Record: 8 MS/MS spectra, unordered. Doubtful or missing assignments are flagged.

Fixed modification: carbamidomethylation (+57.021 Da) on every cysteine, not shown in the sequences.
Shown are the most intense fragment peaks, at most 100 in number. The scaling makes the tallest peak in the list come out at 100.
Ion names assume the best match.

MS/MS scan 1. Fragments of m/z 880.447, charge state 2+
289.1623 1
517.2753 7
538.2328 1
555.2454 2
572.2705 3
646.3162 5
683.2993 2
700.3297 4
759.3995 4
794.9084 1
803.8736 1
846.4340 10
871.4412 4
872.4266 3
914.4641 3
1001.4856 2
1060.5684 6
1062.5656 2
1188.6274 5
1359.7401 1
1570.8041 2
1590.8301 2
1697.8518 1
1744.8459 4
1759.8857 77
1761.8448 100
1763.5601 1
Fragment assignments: 289.1623 is y(2), 517.2753 is y(4), 555.2454 is b(6)-NH3, 572.2705 is b(6), 646.3162 is y(5), 683.2993 is b(7)-NH3, 700.3297 is b(7), 759.3995 is y(6), 794.9084 is y(13)^2+, 846.4340 is y(7), 871.4412 is prec-H2O^2+, 914.4641 is b(8), 1001.4856 is b(9), 1060.5684 is y(8), 1188.6274 is y(9), 1570.8041 is y(13)-H2O, 1759.8857 is prec
Plausible peptides:
1) GNTEGLQK(+86.04)SLEDLNR [90%]
Mods: hydroxyisobutyrylation on K8
Residues the ladder does not order: G1-N2, T3-L6, D12-L13, N14-R15

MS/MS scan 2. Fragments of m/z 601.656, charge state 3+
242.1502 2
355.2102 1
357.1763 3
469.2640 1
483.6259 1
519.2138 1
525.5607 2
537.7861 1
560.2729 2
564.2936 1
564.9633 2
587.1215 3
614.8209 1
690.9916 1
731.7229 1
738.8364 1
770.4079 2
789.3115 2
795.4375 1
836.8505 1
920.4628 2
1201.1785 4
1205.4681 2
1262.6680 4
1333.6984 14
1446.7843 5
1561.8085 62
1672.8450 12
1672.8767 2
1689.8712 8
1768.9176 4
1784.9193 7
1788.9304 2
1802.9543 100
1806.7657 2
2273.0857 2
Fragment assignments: 242.1502 is b(2), 357.1763 is b(3), 770.4079 is b(7), 920.4628 is y(6), 1262.6680 is y(9), 1333.6984 is y(10), 1446.7843 is y(11), 1561.8085 is y(12), 1672.8450 is y(13)-NH3, 1689.8712 is y(13), 1802.9543 is prec
Plausible peptides:
1) LQDLATQLQEK(+86.04)HHR [80%]
2) something unlisted [20%]

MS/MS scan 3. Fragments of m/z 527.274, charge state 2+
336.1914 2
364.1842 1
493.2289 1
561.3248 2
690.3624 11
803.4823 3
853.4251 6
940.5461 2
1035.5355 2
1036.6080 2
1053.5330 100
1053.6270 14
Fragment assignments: 336.1914 is a(2), 364.1842 is b(2), 493.2289 is b(3), 561.3248 is y(5), 690.3624 is y(6), 853.4251 is y(7), 1053.5330 is prec
Plausible peptides:
1) K(+72.02)YEATLEK [40%]
2) something unlisted [60%]

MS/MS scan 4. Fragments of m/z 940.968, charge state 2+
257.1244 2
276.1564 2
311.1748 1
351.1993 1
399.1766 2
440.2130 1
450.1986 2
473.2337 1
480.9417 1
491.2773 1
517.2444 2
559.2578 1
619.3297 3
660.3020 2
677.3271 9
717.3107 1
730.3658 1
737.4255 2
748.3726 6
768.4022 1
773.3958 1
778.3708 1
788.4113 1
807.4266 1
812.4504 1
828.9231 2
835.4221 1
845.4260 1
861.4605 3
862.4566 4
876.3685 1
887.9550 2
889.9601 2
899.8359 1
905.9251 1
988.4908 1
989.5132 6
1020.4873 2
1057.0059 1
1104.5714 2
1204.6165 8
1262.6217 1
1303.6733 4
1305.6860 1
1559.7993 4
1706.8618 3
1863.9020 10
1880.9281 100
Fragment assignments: 276.1564 is y(2), 450.1986 is b(4), 619.3297 is y(4), 660.3020 is b(6)-NH3, 677.3271 is b(6), 730.3658 is y(5)-H2O, 748.3726 is y(5), 778.3708 is b(7), 845.4260 is y(13)-NH3^2+, 861.4605 is y(6), 989.5132 is y(7), 1020.4873 is b(9), 1204.6165 is y(9), 1262.6217 is b(11), 1303.6733 is y(10), 1559.7993 is y(12), 1706.8618 is y(13), 1880.9281 is prec
Plausible peptides:
1) SSFQQVTNQLEEK(+86.04)EK [90%]
Mods: hydroxyisobutyrylation on K13
Residues the ladder does not order: E12-K13, E14-K15

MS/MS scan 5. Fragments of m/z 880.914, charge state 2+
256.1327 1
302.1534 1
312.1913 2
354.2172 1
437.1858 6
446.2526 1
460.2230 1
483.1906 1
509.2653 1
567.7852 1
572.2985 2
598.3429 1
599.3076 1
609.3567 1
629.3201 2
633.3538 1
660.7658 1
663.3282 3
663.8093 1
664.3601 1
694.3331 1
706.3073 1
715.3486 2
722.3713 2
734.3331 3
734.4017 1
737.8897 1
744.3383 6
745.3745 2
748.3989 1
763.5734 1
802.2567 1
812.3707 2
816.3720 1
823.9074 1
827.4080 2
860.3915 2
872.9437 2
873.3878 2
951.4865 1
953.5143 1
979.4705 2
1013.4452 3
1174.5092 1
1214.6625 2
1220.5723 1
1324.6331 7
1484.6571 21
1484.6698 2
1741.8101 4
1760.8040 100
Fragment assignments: 437.1858 is b(3), 722.3713 is y(6), 1013.4452 is y(8), 1324.6331 is y(10), 1484.6571 is y(11), 1760.8040 is prec
Plausible peptides:
1) LYCPK(+86.04)CMDVYTPK [40%]
2) something unlisted [60%]

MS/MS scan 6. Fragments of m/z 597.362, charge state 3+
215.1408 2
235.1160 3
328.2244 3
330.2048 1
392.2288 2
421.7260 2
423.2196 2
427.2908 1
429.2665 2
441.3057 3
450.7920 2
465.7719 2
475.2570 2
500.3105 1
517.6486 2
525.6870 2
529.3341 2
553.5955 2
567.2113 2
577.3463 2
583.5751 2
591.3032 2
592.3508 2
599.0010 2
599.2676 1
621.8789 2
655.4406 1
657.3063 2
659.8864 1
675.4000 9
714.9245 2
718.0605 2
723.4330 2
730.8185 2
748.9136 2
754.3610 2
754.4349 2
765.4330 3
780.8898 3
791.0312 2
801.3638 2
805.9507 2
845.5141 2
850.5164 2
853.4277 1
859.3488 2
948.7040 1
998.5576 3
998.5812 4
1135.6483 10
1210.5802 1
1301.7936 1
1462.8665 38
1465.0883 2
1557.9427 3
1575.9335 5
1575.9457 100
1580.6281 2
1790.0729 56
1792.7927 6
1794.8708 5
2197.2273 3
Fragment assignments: 215.1408 is b(2), 328.2244 is b(3), 441.3057 is b(4), 621.8789 is b(11)-NH3^2+, 655.4406 is b(5), 675.4000 is y(12)^2+, 723.4330 is y(13)-NH3^2+, 998.5812 is y(10), 1135.6483 is y(11), 1462.8665 is y(13), 1557.9427 is y(14)-H2O, 1575.9457 is y(14), 1790.0729 is prec
Plausible peptides:
1) TLILK(+86.04)HPGLSIGVVEK [35%]
2) something unlisted [65%]

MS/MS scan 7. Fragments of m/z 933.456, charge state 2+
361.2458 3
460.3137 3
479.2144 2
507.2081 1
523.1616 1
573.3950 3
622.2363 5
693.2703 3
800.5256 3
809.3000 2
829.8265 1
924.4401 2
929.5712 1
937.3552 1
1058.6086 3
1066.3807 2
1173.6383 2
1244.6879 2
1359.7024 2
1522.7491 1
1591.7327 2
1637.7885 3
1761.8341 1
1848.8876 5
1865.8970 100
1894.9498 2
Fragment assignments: 361.2458 is y(2), 460.3137 is y(3), 479.2144 is a(4), 507.2081 is b(4), 573.3950 is y(4), 622.2363 is b(5), 693.2703 is b(6), 800.5256 is y(6), 924.4401 is prec-H2O^2+, 929.5712 is y(7), 937.3552 is b(8), 1058.6086 is y(8), 1066.3807 is b(9), 1173.6383 is y(9), 1244.6879 is y(10), 1359.7024 is y(11), 1522.7491 is y(12), 1637.7885 is y(13), 1865.8970 is prec
Plausible peptides:
1) VEDYDADEEVQLVK(+86.04)K [90%]
Mods: hydroxyisobutyrylation on K14
Residues the ladder does not order: V1-E2, V10-Q11, K14-K15

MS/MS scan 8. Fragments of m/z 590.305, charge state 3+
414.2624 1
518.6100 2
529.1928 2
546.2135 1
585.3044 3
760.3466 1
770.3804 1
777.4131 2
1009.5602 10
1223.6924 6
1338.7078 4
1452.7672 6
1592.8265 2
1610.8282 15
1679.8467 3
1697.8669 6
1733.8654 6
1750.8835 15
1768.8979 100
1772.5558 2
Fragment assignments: 518.6100 is y(13)^3+, 529.1928 is b(6)-NH3, 546.2135 is b(6), 760.3466 is b(7), 777.4131 is y(13)^2+, 1009.5602 is y(9), 1223.6924 is y(10), 1338.7078 is y(11), 1452.7672 is y(12), 1592.8265 is y(14)-H2O, 1610.8282 is y(14), 1679.8467 is y(15)-H2O, 1697.8669 is y(15), 1768.8979 is prec
Plausible peptides:
1) ASGTNDK(+86.04)PGGPHYILR [40%]
2) something unlisted [60%]

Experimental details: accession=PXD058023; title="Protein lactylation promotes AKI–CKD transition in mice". The sample was prepared from Mus musculus. The enzyme used for digestion was trypsin. Instrument: timsTOF Pro. Charge deconvolution was applied to those fragments whose charge was readable.